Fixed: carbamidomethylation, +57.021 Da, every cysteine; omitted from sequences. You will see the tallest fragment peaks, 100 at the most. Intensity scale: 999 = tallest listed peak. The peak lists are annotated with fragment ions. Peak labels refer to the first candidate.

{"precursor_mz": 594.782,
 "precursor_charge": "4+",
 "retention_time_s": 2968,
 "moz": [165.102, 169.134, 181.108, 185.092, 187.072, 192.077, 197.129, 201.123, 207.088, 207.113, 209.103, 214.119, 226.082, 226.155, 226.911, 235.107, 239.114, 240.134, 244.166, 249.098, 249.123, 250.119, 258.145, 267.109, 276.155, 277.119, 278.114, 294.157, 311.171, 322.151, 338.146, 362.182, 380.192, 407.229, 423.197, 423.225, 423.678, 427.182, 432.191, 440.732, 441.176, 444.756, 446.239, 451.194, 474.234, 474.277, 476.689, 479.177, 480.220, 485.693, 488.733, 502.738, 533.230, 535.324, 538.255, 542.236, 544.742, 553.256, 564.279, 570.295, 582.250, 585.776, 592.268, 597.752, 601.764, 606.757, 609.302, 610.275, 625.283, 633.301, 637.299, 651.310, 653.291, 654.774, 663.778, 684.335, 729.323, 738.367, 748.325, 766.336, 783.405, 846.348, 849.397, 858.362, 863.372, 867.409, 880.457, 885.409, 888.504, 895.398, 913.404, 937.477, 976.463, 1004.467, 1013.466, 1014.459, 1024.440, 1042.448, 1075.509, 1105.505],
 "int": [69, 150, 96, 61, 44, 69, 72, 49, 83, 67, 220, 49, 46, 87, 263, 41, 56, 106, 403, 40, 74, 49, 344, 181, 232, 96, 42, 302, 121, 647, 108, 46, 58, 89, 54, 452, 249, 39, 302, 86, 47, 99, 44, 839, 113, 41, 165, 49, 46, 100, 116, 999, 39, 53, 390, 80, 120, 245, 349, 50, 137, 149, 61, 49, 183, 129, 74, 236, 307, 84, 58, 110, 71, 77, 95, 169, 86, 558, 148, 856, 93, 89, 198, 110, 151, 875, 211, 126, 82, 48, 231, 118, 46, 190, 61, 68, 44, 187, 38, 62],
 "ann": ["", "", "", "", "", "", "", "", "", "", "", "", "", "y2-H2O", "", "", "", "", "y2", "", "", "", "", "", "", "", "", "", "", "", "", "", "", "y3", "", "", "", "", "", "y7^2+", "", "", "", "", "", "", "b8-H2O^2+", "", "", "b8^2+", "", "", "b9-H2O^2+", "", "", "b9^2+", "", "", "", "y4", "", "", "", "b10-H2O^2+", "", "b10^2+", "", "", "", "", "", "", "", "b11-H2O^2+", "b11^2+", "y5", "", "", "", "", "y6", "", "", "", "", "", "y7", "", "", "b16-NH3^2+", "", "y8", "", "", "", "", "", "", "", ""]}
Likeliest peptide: CH[+15.9949]GERQADIENLGPVNYYPK, probability 35%

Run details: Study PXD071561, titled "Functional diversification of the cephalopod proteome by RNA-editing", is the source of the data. The sample was obtained from Doryteuthis pealeii. The protease here was trypsin. The spectra come from Orbitrap Exploris 480, and fragmentation was by HCD.